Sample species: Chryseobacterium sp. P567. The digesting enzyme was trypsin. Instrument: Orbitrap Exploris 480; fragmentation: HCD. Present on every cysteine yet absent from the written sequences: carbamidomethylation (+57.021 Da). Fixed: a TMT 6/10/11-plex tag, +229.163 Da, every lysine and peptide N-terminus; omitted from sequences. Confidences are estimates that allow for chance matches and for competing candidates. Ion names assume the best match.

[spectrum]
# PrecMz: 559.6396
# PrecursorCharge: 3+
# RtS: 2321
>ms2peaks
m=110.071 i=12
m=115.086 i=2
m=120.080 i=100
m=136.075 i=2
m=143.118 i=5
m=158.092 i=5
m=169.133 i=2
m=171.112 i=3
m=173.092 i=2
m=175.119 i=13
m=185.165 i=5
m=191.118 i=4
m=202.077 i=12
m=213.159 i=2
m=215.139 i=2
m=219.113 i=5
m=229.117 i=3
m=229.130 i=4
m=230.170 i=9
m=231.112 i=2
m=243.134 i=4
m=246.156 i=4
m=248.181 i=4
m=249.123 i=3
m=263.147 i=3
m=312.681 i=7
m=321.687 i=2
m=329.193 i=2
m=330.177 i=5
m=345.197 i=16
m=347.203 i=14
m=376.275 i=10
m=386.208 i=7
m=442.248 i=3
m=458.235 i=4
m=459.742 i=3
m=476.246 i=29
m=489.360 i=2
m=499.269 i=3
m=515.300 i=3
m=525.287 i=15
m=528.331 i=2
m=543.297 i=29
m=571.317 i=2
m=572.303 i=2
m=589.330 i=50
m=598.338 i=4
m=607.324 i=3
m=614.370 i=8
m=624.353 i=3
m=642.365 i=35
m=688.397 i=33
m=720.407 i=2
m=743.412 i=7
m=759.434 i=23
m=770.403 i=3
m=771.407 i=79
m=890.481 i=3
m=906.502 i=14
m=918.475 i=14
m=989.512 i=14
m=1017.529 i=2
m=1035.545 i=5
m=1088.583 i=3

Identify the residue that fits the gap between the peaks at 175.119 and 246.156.
Taking the difference yields 71.037, in agreement with alanine (A), residue mass 71.037.

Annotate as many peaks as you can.
120.080	immonium F
143.118	internal AV-CO
158.092	y1-NH3
171.112	internal AV
173.092	internal TA
175.119	y1
185.165	internal VL-CO
191.118	internal FA-CO
213.159	internal VL
215.139	internal LE-CO
219.113	internal FA
229.117	internal VE
229.130	y2-NH3
230.170	tag ion
243.134	internal LE
246.156	y2
329.193	y3-H2O
330.177	y3-NH3
345.197	b1
347.203	y3
442.248	b2
458.235	y4-H2O
476.246	y4
515.300	a3
525.287	b3-H2O
543.297	b3
571.317	y5-H2O
572.303	y5-NH3
589.330	y5
614.370	a4
624.353	b4-H2O
642.365	b4
688.397	y6
743.412	a5
759.434	y7
771.407	b5
890.481	a6
906.502	y8
918.475	b6
989.512	b7
1017.529	y9-H2O
1035.545	y9
1088.583	b8

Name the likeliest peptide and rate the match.
DPTVEFAVLETAR 0.99

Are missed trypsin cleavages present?
No, none.

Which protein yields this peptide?
Cyanophycin synthetase (cphA, A0AAD1DVC7, Chryseobacterium indologenes), residues 543 to 555; it is shared, with other genes numbering 3.